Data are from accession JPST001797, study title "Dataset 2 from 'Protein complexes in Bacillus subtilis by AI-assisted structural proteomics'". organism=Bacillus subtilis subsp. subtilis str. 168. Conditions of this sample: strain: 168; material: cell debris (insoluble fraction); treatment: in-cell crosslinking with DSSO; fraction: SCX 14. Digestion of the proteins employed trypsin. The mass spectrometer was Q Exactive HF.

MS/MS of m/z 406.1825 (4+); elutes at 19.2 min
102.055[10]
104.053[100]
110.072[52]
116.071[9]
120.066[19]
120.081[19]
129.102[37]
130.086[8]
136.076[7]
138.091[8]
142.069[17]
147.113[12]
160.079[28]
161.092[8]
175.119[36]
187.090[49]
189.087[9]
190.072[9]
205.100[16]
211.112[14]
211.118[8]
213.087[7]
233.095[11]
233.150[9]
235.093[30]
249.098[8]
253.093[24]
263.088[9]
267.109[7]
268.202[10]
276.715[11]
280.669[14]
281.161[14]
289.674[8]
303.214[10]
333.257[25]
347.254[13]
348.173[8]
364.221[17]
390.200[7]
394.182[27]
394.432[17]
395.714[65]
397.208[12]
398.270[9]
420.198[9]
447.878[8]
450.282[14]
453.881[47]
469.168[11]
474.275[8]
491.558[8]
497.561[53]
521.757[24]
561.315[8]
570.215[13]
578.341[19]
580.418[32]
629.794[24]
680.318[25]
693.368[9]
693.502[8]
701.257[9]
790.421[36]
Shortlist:
1) MMTSEHDPDQFKR (99%)
Modifications: none; Formula: C67H104N20O23S2; Calculated monoisotopic mass: 1620.7025 Da; Explained intensity: 60%; Protein: Putative enoyl-CoA hydratase/isomerase YhaR (yhaR, O07533); Location: 66-78; Organism: Bacillus subtilis; Precursor neutral mass: 1620.701 Da; Stretches of unproven order: S4-E5, H6-D7
Matched peaks:
  102.055 imm(E)
  104.053 imm(M)
  110.072 imm(H)
  120.081 imm(F)
  161.092 internal TS-CO
  175.119 y1
  189.087 internal TS
  205.100 internal MT-CO
  213.087 internal DP
  233.095 internal MT
  235.093 a2
  249.098 internal EH-H2O
  253.093 internal HD
  263.088 b2
  267.109 internal EH
  281.161 y4-NH3++
  289.674 y4++
  303.214 y2
  348.173 y8+++
  395.714 y6++
  420.198 y10+++
  450.282 y3
  453.881 y11+++
  469.168 internal SEHD
  497.561 y12+++
  521.757 y8++
  561.315 y4-NH3
  578.341 y4
  629.794 y10++
  680.318 y11++
  693.368 y5
  790.421 y6